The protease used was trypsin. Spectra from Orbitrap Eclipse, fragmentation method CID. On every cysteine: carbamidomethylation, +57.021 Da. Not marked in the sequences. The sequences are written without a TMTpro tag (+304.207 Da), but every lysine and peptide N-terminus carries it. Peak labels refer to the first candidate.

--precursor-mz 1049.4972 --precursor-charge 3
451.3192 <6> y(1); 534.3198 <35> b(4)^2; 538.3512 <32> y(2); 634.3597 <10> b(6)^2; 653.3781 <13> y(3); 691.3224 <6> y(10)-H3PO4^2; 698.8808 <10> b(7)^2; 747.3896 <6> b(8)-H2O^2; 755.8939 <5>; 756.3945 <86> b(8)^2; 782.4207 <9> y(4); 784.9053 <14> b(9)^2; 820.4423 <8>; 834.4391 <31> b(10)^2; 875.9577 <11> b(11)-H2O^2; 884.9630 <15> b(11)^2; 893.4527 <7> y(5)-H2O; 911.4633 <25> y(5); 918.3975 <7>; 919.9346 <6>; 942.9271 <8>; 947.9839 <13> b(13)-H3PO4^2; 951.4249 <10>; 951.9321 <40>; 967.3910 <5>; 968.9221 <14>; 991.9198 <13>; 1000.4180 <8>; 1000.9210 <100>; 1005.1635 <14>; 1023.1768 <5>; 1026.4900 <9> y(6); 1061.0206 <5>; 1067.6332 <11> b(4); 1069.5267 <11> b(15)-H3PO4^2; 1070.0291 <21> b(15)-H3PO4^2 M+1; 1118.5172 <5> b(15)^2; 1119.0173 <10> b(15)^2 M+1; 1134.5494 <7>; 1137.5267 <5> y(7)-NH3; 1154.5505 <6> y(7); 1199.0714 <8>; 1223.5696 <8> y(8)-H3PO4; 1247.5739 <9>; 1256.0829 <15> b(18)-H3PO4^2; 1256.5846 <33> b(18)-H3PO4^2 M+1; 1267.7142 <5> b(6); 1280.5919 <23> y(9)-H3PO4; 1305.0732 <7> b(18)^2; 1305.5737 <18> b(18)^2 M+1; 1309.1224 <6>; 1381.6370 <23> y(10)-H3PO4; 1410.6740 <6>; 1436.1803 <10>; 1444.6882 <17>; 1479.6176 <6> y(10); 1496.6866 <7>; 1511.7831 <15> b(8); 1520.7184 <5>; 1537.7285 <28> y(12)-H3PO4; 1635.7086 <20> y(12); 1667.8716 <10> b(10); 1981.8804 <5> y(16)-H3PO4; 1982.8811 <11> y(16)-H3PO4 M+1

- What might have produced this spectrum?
  QKSDAEEDGVTGS[+79.9663]QDEEDSK
Match confidence: high

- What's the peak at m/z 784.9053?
  At m/z 784.9053 the ion is b(9)^2, which denotes the first 9 residues (QKSDAEEDG), charge 2+.

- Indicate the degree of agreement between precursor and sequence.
  theoretical_mz=1049.4992; error=-1.9 ppm.